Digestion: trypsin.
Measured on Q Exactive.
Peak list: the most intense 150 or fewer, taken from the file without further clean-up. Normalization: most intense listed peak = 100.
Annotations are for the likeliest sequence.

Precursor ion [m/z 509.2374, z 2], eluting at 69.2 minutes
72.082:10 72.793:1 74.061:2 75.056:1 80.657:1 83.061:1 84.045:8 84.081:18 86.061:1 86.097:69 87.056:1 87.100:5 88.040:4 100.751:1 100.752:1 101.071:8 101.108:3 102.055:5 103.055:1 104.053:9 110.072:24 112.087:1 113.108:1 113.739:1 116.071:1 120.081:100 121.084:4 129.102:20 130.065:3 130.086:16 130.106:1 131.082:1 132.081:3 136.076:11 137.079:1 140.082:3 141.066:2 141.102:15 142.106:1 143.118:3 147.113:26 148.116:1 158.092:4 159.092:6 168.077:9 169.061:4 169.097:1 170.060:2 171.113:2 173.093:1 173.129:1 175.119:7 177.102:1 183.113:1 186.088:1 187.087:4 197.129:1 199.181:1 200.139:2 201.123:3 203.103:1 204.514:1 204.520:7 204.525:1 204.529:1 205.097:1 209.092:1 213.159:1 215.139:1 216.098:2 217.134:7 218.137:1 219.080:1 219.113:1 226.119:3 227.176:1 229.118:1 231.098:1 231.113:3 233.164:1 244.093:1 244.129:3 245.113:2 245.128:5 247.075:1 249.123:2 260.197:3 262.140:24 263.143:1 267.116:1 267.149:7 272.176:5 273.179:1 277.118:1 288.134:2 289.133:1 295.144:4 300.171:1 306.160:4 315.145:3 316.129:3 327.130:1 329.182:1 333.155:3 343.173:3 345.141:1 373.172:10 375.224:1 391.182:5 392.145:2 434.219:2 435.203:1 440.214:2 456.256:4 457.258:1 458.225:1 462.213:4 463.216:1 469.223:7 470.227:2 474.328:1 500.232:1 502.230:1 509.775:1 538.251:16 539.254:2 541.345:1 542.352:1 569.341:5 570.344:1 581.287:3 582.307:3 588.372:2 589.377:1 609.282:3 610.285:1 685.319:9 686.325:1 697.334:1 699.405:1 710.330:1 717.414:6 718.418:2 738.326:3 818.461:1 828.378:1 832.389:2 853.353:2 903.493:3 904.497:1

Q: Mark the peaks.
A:
y1	147.113
y2	262.140
y3	391.182
y4	538.251
y5	685.319
y6	832.389
b2	186.088
b3	333.155
y1-18	129.102
y1-17	130.086
y2-18	244.129
y2-17	245.113
y3-18	373.172
b2-18	168.077
b2-17	169.061
b3-18	315.145
b3-17	316.129
b4-18	462.213
b5-18	609.282
b6-18	738.326
b7-18	853.353
a1	101.071
a2	158.092
p-18^2	500.232
internal GF-28	177.102
internal GF	205.097
internal FE-28	249.123
internal FF-28	267.149
internal FE	277.118
internal FF	295.144
internal FED	392.145
imm E-18	84.045
imm K-17	84.081
imm D	88.040
imm K	101.108
imm E	102.055
imm F	120.081
imm F isotope	121.084
y1-18 isotope	130.106
y1 isotope	148.116
y2 isotope	263.143
b4-18 isotope	463.216
y4 isotope	539.254
b5-18 isotope	610.285
y5 isotope	686.325

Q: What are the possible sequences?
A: QGFFFEDK 99%

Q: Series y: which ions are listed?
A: y1, y2, y3, y4, y5 and y6.

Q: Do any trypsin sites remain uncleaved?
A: Missed cleavages: none.

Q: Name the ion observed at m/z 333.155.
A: The m/z 333.155 peak is b3, meaning the first 3 residues (QGF), charge 1+.

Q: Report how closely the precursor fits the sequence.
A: theoretical_mz=509.2374; error=-0.1 ppm.